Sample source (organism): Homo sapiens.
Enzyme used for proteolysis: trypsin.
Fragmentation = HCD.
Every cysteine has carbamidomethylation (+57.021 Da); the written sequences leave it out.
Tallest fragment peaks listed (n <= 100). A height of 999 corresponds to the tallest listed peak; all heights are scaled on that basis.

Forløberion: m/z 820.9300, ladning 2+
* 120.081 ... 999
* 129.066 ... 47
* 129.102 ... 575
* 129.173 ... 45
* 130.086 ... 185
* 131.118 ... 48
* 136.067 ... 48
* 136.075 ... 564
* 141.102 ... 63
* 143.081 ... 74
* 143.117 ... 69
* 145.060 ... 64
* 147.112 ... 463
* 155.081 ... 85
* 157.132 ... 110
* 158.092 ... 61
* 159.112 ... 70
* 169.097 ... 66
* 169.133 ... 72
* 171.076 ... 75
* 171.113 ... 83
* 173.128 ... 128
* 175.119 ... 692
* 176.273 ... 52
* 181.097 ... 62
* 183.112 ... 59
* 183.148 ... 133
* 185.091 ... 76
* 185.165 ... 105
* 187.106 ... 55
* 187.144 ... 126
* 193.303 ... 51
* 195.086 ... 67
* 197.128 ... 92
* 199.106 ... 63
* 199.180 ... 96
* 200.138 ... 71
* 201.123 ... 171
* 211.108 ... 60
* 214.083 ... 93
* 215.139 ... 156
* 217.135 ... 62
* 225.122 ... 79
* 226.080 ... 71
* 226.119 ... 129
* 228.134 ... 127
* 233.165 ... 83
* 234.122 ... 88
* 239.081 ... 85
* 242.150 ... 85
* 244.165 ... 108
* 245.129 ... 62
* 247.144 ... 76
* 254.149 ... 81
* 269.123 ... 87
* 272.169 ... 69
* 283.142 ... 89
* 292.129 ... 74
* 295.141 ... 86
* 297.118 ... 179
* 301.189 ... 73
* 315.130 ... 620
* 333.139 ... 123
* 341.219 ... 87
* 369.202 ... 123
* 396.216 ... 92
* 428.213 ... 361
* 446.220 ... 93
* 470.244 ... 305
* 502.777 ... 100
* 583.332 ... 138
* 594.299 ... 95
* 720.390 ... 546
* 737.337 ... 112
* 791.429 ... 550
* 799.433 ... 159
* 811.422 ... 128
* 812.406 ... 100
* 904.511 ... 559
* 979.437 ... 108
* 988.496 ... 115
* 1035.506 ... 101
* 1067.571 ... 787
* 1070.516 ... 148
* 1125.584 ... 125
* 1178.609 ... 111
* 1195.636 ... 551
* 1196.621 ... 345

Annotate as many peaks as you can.
1067.571  y9
175.119  y1
315.130  b3-H2O
136.075  imm Y
904.511  y8
1195.636  y10
791.429  y7
720.390  y6
428.213  b4-H2O
470.244  y4
215.139  int(TI)
583.332  y5
187.144  int(TI-CO)
333.139  b3
369.202  y3
737.337  b6
1178.609  y10-NH3
812.406  parent-NH3(2+)
214.083  b2-H2O
446.220  b4
197.128  int(TI-H2O)
396.216  y7(2+)
242.150  int(IQ)
292.129  int(QY)
195.086  int(GH)
145.060  b1
158.092  y1-NH3

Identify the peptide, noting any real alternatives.
[+43.0058]-TSTIQYLAHITGHR (0.99)